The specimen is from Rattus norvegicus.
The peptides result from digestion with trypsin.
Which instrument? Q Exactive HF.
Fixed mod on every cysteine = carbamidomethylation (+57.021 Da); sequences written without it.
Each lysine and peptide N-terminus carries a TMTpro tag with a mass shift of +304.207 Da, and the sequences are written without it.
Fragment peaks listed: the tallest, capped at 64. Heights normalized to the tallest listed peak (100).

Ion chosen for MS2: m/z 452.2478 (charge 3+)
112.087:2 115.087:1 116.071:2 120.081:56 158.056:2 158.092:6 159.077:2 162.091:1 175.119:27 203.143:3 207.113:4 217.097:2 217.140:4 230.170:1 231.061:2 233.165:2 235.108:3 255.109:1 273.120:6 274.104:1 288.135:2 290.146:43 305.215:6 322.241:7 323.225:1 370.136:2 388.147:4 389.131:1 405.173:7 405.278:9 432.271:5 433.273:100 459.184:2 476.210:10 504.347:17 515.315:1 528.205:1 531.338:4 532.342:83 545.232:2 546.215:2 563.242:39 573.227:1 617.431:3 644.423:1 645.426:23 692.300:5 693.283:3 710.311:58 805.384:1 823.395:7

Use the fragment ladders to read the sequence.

Converting the precursor at m/z 452.2478 (3+) to neutral mass gives 1353.722 Da.

y ions read from the C-terminal end; the starting point is water plus a proton (19.018):
y1 175.119: +156.101 = R
y2 290.146: +115.027 = D
y3 405.173: +115.027 = D
y4 476.210: +71.037 = A
y5 563.242: +87.032 = S
y6 710.311: +147.069 = F
y7 823.395: +113.084 = L/I
MH+ - last y ion: 531.33 = a mass that would fit A + R, or L/I + N, or Q + V, after taking off the terminal +304.21

b fragments, read from the N-terminus, starting with one proton (1.007):
b1 433.273: +432.266 = Q with the terminal +304.21
b2 532.342: +99.069 = V
b3 645.426: +113.084 = L/I

The peptide matched here is QVLFSADDR; its mass is calculated as 1353.721 Da. The masses do not tell L from I, so that choice is not read from the ladders.

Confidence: near certain
Peak assignments: {"175.12": "y1", "290.15": "y2", "405.17": "y3", "476.21": "y4", "563.24": "y5", "710.31": "y6", "823.40": "y7", "433.27": "b1", "532.34": "b2", "645.43": "b3", "158.09": "y1-NH3", "273.12": "y2-NH3", "388.15": "y3-NH3", "459.18": "y4-NH3", "545.23": "y5-H2O", "546.22": "y5-NH3", "692.30": "y6-H2O", "693.28": "y6-NH3", "805.38": "y7-H2O", "515.32": "b2-NH3", "405.28": "a1", "504.35": "a2", "617.43": "a3", "159.08": "internal-SA", "207.11": "internal-FS-CO", "217.10": "internal-FS-H2O", "231.06": "internal-DD", "235.11": "internal-FS", "274.10": "internal-SAD", "389.13": "internal-SADD", "112.09": "R-NH3 immonium", "120.08": "F immonium", "305.22": "tag ion"}